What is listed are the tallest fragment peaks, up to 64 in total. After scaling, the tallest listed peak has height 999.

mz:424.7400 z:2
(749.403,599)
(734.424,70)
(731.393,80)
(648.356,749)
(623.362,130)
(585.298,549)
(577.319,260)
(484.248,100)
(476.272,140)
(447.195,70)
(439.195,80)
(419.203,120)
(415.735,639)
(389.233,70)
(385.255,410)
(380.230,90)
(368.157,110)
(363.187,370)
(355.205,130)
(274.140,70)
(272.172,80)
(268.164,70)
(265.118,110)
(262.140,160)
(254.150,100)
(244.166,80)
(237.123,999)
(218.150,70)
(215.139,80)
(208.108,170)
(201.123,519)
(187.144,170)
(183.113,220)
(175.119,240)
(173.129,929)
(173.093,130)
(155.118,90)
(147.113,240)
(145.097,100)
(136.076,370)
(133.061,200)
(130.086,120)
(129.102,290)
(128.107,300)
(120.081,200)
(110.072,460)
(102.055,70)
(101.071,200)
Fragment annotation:
y1-H2O	129.10
y1-NH3	130.09
internal TA-CO	145.10
y1	147.11
internal TA	173.09
a2	173.13
b2-H2O	183.11
internal TI-CO	187.14
b2	201.12
internal TI	215.14
a3	244.17
b3-H2O	254.15
y2	262.14
internal TAT	274.14
y3	363.19
precursor-H2O^2	415.74
y4	476.27
y5	577.32
y6	648.36
y7-H2O	731.39
y7	749.40
Potential peptides:
#1 VTATITDK, probability 99%
Elemental formula: C36H65N9O14
Error: +0.4 ppm
Explained intensity: 52%
Bond coverage: 7 of 7
Stretches of unproven order: none

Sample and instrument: Cleavage enzyme: trypsin. MS instrument: Q Exactive.